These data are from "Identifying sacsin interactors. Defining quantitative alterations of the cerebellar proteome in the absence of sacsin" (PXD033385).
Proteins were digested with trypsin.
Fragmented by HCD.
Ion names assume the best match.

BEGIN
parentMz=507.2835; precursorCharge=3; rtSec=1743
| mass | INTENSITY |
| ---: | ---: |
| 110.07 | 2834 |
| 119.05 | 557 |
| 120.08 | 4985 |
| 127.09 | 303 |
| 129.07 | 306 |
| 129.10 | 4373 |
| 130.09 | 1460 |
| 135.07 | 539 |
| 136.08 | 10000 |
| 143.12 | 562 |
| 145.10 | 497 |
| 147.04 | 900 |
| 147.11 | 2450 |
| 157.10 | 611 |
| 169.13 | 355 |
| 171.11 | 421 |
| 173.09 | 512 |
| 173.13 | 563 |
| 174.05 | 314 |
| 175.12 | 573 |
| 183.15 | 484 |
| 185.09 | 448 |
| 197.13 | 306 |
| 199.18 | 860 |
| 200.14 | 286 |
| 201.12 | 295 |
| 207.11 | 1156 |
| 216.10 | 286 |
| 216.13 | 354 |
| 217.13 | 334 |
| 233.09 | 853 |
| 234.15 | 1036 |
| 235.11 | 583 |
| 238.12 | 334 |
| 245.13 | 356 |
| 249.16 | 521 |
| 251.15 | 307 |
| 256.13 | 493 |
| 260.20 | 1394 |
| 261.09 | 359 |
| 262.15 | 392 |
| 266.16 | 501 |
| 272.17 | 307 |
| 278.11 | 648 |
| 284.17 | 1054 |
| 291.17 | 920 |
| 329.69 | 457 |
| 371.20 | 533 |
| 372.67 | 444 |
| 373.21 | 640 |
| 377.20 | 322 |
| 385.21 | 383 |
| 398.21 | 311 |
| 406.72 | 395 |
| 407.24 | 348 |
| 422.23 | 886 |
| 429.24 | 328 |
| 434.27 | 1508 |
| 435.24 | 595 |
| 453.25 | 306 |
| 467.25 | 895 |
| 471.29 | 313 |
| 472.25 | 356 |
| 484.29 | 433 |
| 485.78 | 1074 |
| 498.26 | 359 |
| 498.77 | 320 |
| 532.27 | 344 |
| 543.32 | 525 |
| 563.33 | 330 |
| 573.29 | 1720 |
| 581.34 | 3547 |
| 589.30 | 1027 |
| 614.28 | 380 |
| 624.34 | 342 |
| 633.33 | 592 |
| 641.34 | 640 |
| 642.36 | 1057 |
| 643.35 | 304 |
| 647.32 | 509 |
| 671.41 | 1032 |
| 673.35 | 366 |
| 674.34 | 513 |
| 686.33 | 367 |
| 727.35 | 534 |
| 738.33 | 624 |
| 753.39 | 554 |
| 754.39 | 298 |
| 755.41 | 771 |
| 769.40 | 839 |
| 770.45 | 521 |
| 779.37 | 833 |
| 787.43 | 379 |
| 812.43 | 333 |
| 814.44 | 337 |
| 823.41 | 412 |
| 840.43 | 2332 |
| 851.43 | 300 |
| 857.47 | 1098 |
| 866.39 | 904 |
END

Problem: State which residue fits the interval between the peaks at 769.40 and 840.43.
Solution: The gap amounts to 71.03; the matching residue is alanine (A) at residue mass 71.04.

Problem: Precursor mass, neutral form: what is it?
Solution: The neutral mass is 1518.829 Da, from (m/z − 1.00728) × 3.

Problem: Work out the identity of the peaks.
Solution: 147.11: y1 +K, 284.17: y2 +H, 484.29: y4 +SL, 581.34: y5 +P, 291.17: y5^2, 641.34: b5, 769.40: b6 +Q, 840.43: b7 +A, 129.10: y1-18, 130.09: y1-17, 266.16: y2-18, 563.33: y5-18, 823.41: b7-17, 199.18: a2, 812.43: a7, 435.24: PSLH internal, 110.07: Imm-H, 136.08: Imm-Y

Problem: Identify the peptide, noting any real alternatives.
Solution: {"LLNHYQAVPSLHK": "99%"}

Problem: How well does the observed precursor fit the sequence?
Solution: The calculated value is m/z 507.2842, and the resulting error is -1.3 ppm.

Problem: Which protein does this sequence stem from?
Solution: Exostosin-like 2 (Extl2, Q9ES89, Mus musculus), residues 83 to 95.